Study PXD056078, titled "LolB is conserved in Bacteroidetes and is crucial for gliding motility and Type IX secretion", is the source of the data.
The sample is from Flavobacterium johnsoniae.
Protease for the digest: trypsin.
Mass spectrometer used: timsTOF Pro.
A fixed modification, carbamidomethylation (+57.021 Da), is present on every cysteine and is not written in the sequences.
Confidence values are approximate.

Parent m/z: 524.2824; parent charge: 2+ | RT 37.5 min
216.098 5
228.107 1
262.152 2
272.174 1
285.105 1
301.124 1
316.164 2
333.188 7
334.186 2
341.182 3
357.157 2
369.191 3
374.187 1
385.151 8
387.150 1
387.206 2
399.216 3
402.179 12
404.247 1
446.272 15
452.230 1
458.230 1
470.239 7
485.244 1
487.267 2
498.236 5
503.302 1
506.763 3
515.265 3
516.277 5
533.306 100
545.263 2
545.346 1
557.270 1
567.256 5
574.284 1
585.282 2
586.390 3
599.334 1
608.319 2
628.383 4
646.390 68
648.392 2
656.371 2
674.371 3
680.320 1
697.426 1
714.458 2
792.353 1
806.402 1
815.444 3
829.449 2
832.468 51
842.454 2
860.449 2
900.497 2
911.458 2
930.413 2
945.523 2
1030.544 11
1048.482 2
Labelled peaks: 533.306 [y5]; 646.390 [y6]; 832.468 [y7]; 446.272 [y4]; 402.179 [b3]; 385.151 [b3-NH3]; 333.188 [y3]; 516.277 [y5-NH3]; 498.236 [b4-NH3]; 216.098 [b2]; 628.383 [y6-H2O]; 815.444 [y7-NH3]; 515.265 [b4]; 369.191 [internal WLS-H2O]; 316.164 [y3-NH3]; 387.206 [internal WLS]; 262.152 [y2]; 487.267 [a4]; 374.187 [a3]
Ranked matches:
#1 TNWLSIASR (prob. 99%)
Mods: none
Calculated mass: 1046.5509 Da
Precursor mass error: -0.6 ppm
Matched intensity: 77%
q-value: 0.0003
Organism: Flavobacterium johnsoniae
Residues the ladder does not order: T1-N2, S8-R9